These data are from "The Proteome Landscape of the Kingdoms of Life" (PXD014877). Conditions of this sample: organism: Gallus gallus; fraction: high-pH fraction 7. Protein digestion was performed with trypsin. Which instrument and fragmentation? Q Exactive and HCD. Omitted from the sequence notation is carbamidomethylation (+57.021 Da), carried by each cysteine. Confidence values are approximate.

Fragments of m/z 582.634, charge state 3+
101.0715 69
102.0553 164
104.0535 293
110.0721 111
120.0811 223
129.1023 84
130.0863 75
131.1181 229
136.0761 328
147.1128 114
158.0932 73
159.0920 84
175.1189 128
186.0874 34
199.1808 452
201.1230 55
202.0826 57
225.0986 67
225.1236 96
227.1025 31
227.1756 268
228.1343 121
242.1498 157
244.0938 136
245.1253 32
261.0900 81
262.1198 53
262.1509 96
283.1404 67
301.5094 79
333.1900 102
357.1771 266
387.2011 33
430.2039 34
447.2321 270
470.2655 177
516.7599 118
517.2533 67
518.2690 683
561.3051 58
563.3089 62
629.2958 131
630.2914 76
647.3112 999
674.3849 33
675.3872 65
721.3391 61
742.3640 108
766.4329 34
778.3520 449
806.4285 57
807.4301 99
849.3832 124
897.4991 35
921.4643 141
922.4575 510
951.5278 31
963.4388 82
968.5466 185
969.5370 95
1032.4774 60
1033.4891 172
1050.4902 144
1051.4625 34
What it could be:
1. LIINELSNAMEANASR (confidence 99%)
Mods: none | Calculated monoisotopic mass: 1744.8778 Da | Intensity explained: 57% | Source protein: Importin 9 (IPO9, F1NRZ6) | Protein positions: 921-936 | Precursor neutral mass: 1744.880 Da | Order not fixed by the main ion series: I3-S7
Interpreted peaks: 102.0553 E immonium | 104.0535 M immonium | 158.0932 y1-NH3+ | 175.1189 y1+ | 186.0874 int(NA) | 199.1808 a2+ | 201.1230 int(LS) | 202.0826 int(SN) | 227.1756 b2+ | 228.1343 int(IN) | 244.0938 int(NE) | 245.1253 y2-NH3+ | 261.0900 int(ME) | 262.1509 y2+ | 333.1900 y3+ | 357.1771 int(INE) | 430.2039 y4-NH3+ | 447.2321 y4+ | 518.2690 y5+ | 629.2958 y6-H2O+ | 647.3112 y6+ | 766.4329 b7-NH3+ | 778.3520 y7+ | 849.3832 y8+ | 897.4991 b8+ | 963.4388 y9+ | 968.5466 b9+